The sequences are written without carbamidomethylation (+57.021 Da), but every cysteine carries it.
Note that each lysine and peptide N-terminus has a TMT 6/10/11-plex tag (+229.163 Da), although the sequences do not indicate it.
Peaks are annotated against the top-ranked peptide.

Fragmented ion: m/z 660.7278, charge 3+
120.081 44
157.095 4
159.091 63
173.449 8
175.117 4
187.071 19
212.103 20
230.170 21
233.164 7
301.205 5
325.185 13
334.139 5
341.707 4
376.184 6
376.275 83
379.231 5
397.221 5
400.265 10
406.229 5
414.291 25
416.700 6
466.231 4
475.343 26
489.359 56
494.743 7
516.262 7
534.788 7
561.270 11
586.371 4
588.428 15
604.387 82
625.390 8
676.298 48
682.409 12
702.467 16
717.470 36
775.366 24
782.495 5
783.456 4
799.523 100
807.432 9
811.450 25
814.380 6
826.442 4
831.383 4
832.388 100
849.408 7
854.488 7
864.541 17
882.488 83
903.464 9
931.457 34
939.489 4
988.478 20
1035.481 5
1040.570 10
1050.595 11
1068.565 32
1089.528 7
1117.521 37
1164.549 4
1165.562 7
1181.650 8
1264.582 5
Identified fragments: y1 (376.275); y2 (475.343); y3 (588.428); y4 (702.467); y5 (799.523); y5^2 (400.265); b1 (301.205); b2 (414.291); b4 (625.390); b5 (682.409); b6 (811.450); b7 (882.488); b8 (1068.565); b9 (1181.650); y5-17 (782.495); a6 (783.456); a7 (854.488); a8 (1040.570); internal-GE (187.071); internal-PN (212.103); internal-LPN (325.185); internal-WIP (397.221); imm(W) (159.091); whole tag (230.170)
First choice: ALPNGEAWIPNLVK
Confidence in the match: firm, 99%
Formula: C87[13C]8H152N20[15N]2O23
Precursor mass error: +0.3 ppm
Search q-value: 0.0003
Likely interfering peptide: SEDDVGVGEFLDLK, 3+, precursor 661.02. Ions: y2 (489.359); b3 (561.270); y3 (604.387); b4 (676.298); y4 (717.470); b5 (775.366); b6 (832.388); y5 (864.541); b7 (931.457); b8 (988.478); y7 (1050.595); b9 (1117.521); b10 (1264.582)

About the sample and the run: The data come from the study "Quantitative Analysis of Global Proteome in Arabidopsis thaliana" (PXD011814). Material from Arabidopsis thaliana was analysed. The protein sample was treated with trypsin for digestion. How were the spectra acquired? On Q Exactive, using HCD.